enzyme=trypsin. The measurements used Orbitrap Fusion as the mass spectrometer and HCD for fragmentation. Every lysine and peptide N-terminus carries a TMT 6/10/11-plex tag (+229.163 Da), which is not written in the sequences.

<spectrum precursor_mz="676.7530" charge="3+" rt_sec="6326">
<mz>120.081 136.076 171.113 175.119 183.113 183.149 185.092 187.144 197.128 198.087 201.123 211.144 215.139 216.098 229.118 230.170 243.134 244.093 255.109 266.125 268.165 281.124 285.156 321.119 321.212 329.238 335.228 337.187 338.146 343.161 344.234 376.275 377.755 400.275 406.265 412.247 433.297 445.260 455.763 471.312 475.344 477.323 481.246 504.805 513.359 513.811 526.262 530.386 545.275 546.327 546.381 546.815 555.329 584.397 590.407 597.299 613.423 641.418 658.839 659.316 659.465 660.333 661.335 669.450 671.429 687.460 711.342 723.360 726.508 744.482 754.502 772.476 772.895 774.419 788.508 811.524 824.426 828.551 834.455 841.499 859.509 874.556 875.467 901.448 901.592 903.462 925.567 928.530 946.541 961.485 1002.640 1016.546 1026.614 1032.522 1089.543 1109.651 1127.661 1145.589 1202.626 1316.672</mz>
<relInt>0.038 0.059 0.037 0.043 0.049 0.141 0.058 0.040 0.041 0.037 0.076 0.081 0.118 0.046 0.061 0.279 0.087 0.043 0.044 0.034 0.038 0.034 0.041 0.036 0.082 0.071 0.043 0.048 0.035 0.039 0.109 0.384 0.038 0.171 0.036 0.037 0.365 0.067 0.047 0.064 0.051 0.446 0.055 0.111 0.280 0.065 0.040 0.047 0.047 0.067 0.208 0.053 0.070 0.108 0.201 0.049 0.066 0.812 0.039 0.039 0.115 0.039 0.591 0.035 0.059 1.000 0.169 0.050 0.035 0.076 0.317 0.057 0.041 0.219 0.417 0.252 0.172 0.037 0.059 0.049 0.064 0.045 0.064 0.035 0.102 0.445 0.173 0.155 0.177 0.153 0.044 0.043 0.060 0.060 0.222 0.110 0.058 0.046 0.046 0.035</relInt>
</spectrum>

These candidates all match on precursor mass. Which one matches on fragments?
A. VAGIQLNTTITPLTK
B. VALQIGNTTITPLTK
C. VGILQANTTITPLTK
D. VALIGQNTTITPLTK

Answer B: VALQIGNTTITPLTK.

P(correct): 99%
Assigned peaks:
- 376.275: y1 +K
- 477.323: y2 +T
- 590.407: y3 +L
- 687.460: y4 +P
- 344.234: y4++
- 788.508: y5 +T
- 901.592: y6 +I
- 1002.640: y7 +T
- 329.238: b1 +V
- 400.275: b2 +A
- 513.359: b3 +L
- 641.418: b4 +Q
- 754.502: b5 +I
- 811.524: b6 +G
- 925.567: b7 +N
- 1026.614: b8 +T
- 1127.661: b9 +T
- 669.450: y4-H2O
- 335.228: y4-H2O++
- 841.499: y14-H2O++
- 1109.651: b9-H2O
- 613.423: a4
- 726.508: a5
- 171.113: IG internal
- 183.149: PL-CO internal
- 187.144: TI-CO internal
- 197.128: TI-H2O internal
- 198.087: NT-H2O internal
- 211.144: PL internal
- 215.139: TI internal
- 216.098: NT internal
- 285.156: IGN internal
- 230.170: tag ion